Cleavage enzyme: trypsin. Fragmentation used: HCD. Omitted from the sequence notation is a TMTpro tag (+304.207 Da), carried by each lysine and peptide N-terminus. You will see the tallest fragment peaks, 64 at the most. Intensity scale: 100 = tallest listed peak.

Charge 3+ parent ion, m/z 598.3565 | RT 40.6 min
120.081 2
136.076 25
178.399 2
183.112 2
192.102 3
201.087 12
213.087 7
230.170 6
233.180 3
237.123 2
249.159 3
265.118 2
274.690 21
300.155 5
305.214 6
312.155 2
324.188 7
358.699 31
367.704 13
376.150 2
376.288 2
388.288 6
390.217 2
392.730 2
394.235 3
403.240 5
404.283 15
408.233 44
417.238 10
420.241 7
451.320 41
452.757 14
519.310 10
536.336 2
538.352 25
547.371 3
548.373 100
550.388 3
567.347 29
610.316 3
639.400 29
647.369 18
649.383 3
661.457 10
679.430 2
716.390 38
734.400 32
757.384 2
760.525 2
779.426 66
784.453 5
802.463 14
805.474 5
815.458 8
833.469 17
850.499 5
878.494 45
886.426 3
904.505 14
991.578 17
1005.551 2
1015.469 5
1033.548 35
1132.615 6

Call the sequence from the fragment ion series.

The precursor ion (m/z 598.3565, charge 3+) has a neutral mass of 1792.048 Da.

From a start of water plus a proton (19.018), the y ions read from the C-terminal end:
y1 451.320: +432.302 = K(+304.21)
y2 548.373: +97.053 = P
y3 661.457: +113.084 = L/I
y4 760.525: +99.068 = V
Subtract the last y ion from the whole peptide (MH+): 1032.53 = an open gap

b fragments, read from the N-terminus, starting with one proton (1.007):
b1 420.241: +419.234 = D with the terminal +304.21
b2 519.310: +99.069 = V
b3 647.369: +128.059 = Q
b4 734.400: +87.031 = S
b5 833.469: +99.069 = V
b6 904.505: +71.036 = A
b7 1033.548: +129.043 = E
b8 1132.615: +99.067 = V
What remains between the final b ion and the whole peptide (MH+, less water)? 642.43 = an open gap

Peptide match DVQSVAEVLPK; calc. mass 1792.059 Da. The ladders do not distinguish L from I.

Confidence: very likely, 90%
Fragment assignments: internal AE (201.087), y2^2 (274.690), internal VAE (300.155), whole tag (305.214), b1 (420.241), y1 (451.320), b2 (519.310), y2 (548.373), b3 (647.369), y3 (661.457), b4-H2O (716.390), b4 (734.400), y4 (760.525), a5 (805.474), b5-H2O (815.458), b5 (833.469), b6 (904.505), a7 (1005.551), b7 (1033.548), b8 (1132.615)